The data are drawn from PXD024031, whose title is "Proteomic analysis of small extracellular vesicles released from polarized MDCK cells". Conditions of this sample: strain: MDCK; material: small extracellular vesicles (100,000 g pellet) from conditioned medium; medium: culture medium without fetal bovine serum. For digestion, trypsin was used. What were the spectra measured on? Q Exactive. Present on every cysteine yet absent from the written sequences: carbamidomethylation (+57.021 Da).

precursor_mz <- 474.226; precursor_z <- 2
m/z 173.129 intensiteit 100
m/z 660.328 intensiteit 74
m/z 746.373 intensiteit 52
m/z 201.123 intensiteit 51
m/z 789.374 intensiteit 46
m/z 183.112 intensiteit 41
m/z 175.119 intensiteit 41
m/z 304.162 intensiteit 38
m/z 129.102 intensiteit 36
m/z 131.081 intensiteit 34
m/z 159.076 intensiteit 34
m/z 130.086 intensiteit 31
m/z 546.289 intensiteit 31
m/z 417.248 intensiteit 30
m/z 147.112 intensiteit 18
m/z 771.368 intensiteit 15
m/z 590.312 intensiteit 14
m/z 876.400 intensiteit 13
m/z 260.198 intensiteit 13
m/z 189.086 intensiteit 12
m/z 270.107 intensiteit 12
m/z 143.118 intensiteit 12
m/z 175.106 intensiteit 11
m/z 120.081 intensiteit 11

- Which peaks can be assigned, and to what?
  a2 (131.081) | b2 (159.076) | y1 (175.119) | b3-H2O (270.107) | y2 (304.162) | y3 (417.248) | y4 (546.289) | y5 (660.328) | y6-H2O (771.368) | y6 (789.374) | y7 (876.400)

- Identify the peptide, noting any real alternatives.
  1) ASENELER, firm